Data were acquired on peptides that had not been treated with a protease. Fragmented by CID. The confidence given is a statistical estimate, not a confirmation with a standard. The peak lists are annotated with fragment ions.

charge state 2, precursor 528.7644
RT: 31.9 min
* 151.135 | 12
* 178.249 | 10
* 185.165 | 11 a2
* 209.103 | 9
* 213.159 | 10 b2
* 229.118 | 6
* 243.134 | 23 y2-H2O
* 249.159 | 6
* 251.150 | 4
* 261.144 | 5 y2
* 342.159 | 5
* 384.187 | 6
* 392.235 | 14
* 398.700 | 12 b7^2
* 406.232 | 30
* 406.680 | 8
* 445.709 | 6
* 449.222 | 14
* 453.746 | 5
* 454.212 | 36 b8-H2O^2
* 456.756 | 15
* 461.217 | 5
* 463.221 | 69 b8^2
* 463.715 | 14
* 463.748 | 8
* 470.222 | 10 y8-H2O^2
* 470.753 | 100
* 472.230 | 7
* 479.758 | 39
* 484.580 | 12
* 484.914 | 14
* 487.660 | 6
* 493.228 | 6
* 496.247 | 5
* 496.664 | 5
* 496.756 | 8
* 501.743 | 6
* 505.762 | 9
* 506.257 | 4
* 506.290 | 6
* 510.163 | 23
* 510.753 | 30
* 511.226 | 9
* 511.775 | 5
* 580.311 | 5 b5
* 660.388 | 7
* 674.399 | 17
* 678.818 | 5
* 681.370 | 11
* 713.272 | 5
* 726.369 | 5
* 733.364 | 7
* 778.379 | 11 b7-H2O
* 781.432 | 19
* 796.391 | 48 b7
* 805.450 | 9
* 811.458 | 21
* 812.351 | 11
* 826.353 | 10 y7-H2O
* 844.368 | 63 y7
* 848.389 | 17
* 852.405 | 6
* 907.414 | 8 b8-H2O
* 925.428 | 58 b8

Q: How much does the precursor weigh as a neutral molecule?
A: M = (m/z − 1.00728) × 2 = 1055.514 Da.

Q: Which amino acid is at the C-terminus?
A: Leucine or isoleucine (L/I).

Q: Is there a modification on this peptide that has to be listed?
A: No reportable modification.

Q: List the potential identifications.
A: VLTEHSEEL - confident
Likely interfering peptide: YLGRLAHEV, 2+, precursor 529.29. Ions: y3 384.19, b6 674.40, y7 781.43, b7 811.46